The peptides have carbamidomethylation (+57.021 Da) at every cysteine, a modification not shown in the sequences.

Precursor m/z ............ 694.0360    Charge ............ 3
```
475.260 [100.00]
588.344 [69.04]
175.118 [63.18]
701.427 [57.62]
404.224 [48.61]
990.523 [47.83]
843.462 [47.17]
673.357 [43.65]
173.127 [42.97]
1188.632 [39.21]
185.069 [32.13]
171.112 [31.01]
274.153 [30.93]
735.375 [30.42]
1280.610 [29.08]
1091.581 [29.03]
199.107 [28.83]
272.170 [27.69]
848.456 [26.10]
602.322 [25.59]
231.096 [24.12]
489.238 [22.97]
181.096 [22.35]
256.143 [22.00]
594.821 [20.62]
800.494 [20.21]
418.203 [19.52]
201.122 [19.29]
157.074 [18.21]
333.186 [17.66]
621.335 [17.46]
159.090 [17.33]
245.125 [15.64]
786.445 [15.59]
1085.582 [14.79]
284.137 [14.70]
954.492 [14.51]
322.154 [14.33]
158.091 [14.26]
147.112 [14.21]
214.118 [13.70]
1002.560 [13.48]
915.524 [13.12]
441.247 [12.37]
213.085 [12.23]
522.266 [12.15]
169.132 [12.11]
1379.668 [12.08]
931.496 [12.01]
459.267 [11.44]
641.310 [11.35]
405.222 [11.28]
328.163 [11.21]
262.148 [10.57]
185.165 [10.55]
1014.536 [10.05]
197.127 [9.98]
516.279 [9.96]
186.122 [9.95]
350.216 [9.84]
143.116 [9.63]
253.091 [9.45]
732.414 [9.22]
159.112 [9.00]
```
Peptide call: VIHN[Deamidated]GVGGITESDVLLAAASR - good, 95%
Modified residues: deamidation on N4
Elemental formula: C89H150N26O31
Monoisotopic mass: 2079.0960 Da
Mass error: -4.7 ppm
Intensity explained: 51%
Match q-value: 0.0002
From protein: Translation initiation factor IF-2 (infB, A0A0K2GJQ7)
Position in protein: 668-688
Labelled peaks: 143.116: internal GI-CO; 158.091: y1-NH3; 171.112: internal GI; 175.118: y1; 185.165: a2; 213.085: internal TE-H2O; 214.118: internal GVG; 231.096: internal TE; 245.125: y2-NH3; 253.091: internal HN[Deamidated]; 262.148: y2; 333.186: y3; 350.216: b3; 404.224: y4; 475.260: y5; 522.266: b5; 588.344: y6; 621.335: b6; 673.357: y13++; 701.427: y7; 735.375: b8; 800.494: y8; 848.456: b9; 915.524: y9; 931.496: b10-H2O; 1002.560: y10; 1280.610: b13; 1379.668: b14

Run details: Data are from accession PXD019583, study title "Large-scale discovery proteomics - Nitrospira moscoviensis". The specimen is from Nitrospira moscoviensis. The sample: run type: fraction series; strain: M-1; genome: NZ_CP011801.1; material: cells; medium: NOB mineral salts medium with nitrite; setting: membrane bioreactor, steady state; extract: soluble protein fraction, high pH reversed-phase fractionated; fraction: high pH fraction 6. Protease for the digest: trypsin. Note that the instrument was Q Exactive.